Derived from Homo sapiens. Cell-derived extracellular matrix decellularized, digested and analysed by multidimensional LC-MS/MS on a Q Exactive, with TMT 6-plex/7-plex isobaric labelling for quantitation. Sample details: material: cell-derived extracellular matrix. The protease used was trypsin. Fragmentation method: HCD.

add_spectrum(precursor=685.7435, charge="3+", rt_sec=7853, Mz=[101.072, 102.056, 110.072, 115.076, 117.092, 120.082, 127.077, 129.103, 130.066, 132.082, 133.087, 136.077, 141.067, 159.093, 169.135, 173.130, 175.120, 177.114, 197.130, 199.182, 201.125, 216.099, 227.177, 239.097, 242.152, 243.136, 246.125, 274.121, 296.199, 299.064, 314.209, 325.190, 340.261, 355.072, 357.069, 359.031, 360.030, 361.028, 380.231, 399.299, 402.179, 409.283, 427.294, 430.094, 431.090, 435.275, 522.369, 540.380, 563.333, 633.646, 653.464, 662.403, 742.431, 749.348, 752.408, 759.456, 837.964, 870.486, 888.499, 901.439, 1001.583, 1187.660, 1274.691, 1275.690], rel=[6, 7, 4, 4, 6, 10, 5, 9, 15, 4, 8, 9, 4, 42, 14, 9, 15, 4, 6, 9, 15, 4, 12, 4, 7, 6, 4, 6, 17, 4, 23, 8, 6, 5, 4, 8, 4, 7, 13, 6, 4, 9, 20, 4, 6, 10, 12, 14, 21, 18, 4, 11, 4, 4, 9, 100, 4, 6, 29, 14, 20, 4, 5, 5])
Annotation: y1+ +R (175.120); y3+ +FL (435.275); y4+ +Q (563.333); y5+ +V (662.403); y6+ +P (759.456); y6++ (380.231); y7+ +E (888.499); y8+ +L (1001.583); y9+ +W (1187.660); y10+ +S (1274.691); b2+ +IS (201.125); b3+ +L (314.209); b4+ +L (427.294); b5+ +L (540.380); b6+ +I (653.464); y6-NH3+ (742.431); y7-H2O+ (870.486); b3-H2O+ (296.199); b4-H2O+ (409.283); b5-H2O+ (522.369); a2+ (173.130); a4+ (399.299); int. PV-CO (169.135); int. PV (197.130); int. LL-CO (199.182); int. QS (216.099); int. LL (227.177); int. IQ (242.152); int. LE (243.136); int. SW-CO (246.125); int. SW (274.121); int. PVQ (325.190); int. LLL (340.261); int. QSW (402.179); Imm-Q (101.072); Imm-E (102.056); Imm-F (120.082); Imm-W (159.093); y10+ M+1 (1275.690)
Top hit: ISLLLIQSWLEPVQFLR
Assignment confidence: 99%
Modifications: none | Molecular formula: C99H159N23O24 | Calculated monoisotopic mass: 2054.1928 Da | Precursor mass error: +7.7 ppm | Bond coverage: 14 of 16 | Organism: Homo sapiens | Neutral mass: 2054.209 Da | Order not fixed by the main ion series: I1-S2, F15-L16